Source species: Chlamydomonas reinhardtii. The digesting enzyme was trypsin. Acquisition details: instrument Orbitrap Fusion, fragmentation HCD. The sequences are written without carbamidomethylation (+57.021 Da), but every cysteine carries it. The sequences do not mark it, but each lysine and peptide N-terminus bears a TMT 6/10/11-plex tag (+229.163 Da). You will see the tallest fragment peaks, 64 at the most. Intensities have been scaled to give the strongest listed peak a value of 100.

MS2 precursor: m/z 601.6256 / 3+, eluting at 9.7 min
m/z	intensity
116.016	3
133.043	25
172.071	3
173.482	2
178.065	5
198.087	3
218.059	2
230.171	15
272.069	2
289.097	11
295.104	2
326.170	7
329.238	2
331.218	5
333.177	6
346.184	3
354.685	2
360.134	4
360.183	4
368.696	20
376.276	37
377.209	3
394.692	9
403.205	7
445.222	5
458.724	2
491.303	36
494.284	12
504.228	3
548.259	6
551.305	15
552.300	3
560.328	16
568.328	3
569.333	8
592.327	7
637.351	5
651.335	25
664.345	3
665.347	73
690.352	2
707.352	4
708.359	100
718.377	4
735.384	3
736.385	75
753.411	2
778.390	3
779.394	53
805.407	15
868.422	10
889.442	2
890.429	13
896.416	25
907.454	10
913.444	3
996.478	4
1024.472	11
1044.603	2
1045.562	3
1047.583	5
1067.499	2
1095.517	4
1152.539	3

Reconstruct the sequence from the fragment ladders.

The precursor sits at m/z 601.6256 with charge 3+, so the neutral mass is 1801.855 Da.

In the y series, reading runs from the C-terminus and begins at water plus a proton (19.018):
y1 376.276: +357.258 = K(+229.16)
y2 491.303: +115.027 = D
y3 651.335: +160.032 = C(+57.02)
y4 708.359: +57.024 = G
y5 779.394: +71.035 = A
y6 907.454: +128.060 = Q
What is left from the last y ion to MH+: 895.41 = a gap, not read here

Stepping through the b ions from the N-terminus, beginning from a proton (1.007):
b1 331.218: +330.211 = T with the terminal +229.16
b2 494.284: +163.066 = Y
b3 551.305: +57.021 = G
b4 665.347: +114.042 = N
b5 736.385: +71.038 = A
b6 896.416: +160.031 = C(+57.02)
b7 1024.472: +128.056 = Q
b8 1095.517: +71.045 = A
b9 1152.539: +57.022 = G
Difference between MH+ less water and the last b ion: 632.31 = a gap, not read here

The sequence assigned to this spectrum is TYGNACQAGCDK, and its computed mass is 1801.849 Da.

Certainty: very high
Labelled peaks: imm(C(cam)) 133.04, int(GN) 172.07, int(GC) 218.06, cleaved tag 230.17, int(CQ) 289.10, y3²⁺ 326.17, b1 331.22, y4²⁺ 354.69, int(ACQ) 360.13, y1 376.28, y6-H2O²⁺ 445.22, y2 491.30, b2 494.28, b3 551.31, a4 637.35, y3 651.34, b4 665.35, y4-H2O 690.35, y4 708.36, b5-H2O 718.38, b5 736.39, y5 779.39, a6 868.42, y6-H2O 889.44, y6-NH3 890.43, b6 896.42, y6 907.45, a7 996.48, b7 1024.47, b8 1095.52, b9 1152.54